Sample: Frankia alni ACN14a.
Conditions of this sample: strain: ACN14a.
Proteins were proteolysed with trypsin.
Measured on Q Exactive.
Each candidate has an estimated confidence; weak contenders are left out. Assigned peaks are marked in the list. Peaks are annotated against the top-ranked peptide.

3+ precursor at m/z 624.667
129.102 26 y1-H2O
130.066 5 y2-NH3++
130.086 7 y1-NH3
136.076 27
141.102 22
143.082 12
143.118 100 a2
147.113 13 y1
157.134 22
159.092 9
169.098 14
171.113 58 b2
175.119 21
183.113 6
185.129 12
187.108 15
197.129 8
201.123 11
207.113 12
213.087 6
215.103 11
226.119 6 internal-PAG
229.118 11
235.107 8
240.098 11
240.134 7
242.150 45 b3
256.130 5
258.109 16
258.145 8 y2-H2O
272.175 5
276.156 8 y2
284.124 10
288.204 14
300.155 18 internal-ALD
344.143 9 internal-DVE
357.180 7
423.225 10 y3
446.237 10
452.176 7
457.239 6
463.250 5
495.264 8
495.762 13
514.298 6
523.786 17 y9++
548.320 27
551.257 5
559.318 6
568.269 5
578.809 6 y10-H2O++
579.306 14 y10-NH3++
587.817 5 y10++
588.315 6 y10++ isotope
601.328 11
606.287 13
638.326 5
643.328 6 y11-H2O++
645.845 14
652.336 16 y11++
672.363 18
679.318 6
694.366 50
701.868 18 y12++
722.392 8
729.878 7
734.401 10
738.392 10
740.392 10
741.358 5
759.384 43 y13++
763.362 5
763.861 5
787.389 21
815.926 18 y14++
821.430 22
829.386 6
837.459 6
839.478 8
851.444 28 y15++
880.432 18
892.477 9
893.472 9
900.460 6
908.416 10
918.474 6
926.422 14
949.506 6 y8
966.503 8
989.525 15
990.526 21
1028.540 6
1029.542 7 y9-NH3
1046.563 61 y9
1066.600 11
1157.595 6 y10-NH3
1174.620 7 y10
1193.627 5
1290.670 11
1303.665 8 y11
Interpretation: GIALDVEQPAGREIFEK, 99%
Mods: none | Calculated mass: 1870.9789 Da | Cleavages seen: 11 of 16 | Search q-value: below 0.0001 | Protein: Formyl-CoA transferase (FRAAL0382, Q0RTP0) | Protein's organism: Frankia alni | Neutral mass: 1870.979 Da